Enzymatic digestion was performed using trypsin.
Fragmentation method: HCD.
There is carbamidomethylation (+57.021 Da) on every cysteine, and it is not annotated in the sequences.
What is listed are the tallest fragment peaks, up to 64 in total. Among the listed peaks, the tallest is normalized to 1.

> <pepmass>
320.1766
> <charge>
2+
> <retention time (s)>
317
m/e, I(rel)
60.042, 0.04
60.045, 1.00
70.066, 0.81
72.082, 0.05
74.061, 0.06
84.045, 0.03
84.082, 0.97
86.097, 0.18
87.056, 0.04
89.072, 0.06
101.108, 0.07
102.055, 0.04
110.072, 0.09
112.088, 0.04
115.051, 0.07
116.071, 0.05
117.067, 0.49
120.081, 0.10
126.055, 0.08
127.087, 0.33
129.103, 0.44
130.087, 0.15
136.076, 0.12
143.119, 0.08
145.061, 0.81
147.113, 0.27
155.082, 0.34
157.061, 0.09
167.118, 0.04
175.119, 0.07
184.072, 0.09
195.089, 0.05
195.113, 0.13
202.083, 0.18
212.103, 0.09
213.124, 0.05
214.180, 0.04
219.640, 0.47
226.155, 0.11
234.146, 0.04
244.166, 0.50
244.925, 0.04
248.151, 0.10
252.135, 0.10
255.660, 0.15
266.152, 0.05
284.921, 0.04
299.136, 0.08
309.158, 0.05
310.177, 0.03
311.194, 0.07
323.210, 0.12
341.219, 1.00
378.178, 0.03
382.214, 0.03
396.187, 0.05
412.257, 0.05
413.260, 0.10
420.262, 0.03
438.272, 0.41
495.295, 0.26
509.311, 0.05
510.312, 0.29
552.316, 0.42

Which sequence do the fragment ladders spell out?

Precursor record: m/z 320.1766 | charge 2+ | neutral mass 638.339 Da.

Start at 19.018 (water plus a proton) and follow the y series from the C-terminus:
y1 147.113: +128.095 = K
y2 244.166: +97.053 = P
y3 341.219: +97.053 = P
y4 438.272: +97.053 = P
y5 495.295: +57.023 = G
y6 552.316: +57.021 = G
Last y -> MH+ (whole peptide): 87.03 = S

Beginning at a proton (1.007), read the b ions from the N-terminus:
b2 145.061: +144.054 = a gap, perhaps G + S
b3 202.083: +57.022 = G
b4 299.136: +97.053 = P
b5 396.187: +97.051 = P
Remainder from the last b ion to MH+ minus water: 225.15 = a gap, perhaps K + P

SGGPPPK, calculated mass 638.339 Da, is the peptide that was matched.

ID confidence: 99%
Interpreted peaks: 147.113 [y1+], 244.166 [y2+], 341.219 [y3+], 438.272 [y4+], 219.640 [y4++], 495.295 [y5+], 248.151 [y5++], 552.316 [y6+], 145.061 [b2+], 202.083 [b3+], 299.136 [b4+], 396.187 [b5+], 129.103 [y1-H2O+], 130.087 [y1-NH3+], 226.155 [y2-H2O+], 323.210 [y3-H2O+], 420.262 [y4-H2O+], 184.072 [b3-H2O+], 378.178 [b5-H2O+], 60.045 [a1+], 117.067 [a2+], 87.056 [internal GG-CO], 115.051 [internal GG], 127.087 [internal GP-CO], 155.082 [internal GP], 167.118 [internal PP-CO], 195.113 [internal PP], 212.103 [internal GGP], 252.135 [internal GPP], 309.158 [internal GGPP], 70.066 [imm P], 84.082 [imm K-NH3], 101.108 [imm K]